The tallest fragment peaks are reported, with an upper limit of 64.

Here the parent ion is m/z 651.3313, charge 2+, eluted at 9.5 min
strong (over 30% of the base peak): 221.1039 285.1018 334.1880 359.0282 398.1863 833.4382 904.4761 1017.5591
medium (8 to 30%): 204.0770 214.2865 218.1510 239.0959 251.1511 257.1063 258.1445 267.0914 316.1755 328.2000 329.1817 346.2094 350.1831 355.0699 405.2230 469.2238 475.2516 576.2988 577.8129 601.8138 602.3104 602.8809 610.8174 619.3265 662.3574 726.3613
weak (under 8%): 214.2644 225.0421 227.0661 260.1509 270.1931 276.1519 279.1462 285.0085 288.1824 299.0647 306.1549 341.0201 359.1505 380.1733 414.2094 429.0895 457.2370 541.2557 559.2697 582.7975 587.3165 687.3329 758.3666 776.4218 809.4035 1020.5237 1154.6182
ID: M(ox)HLAGK(lac)TEQAK - 75%
Interpreted peaks: 218.15: y2 | 221.10: b2-CH4SO | 251.15: internal HL | 257.11: a2 | 258.14: internal GK(lac) | 267.09: b2-H2O | 285.10: b2 | 328.20: y3-H2O | 329.18: y3-NH3 | 334.19: b3-CH4SO | 346.21: y3 | 380.17: b3-H2O | 398.19: b3 | 405.22: b4-CH4SO | 414.21: b7++ | 457.24: y4-H2O | 469.22: b4 | 475.25: y4 | 559.27: y5-NH3 | 576.30: y5 | 577.81: y10++ | 726.36: b6 | 776.42: y6 | 809.40: b7-H2O | 833.44: y7 | 904.48: y8 | 1017.56: y9 | 1154.62: y10

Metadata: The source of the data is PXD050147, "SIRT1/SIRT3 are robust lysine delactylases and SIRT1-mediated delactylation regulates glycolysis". Biological source: Homo sapiens. Conditions of this sample: strain: HepG2; material: cells; health: hepatoblastoma; genotype: SIRT1 knockout; extract: lysine lactylation peptide enrichment (pan anti-Kla). Enzyme: trypsin. Fragmentation: HCD; instrument: Q Exactive HF.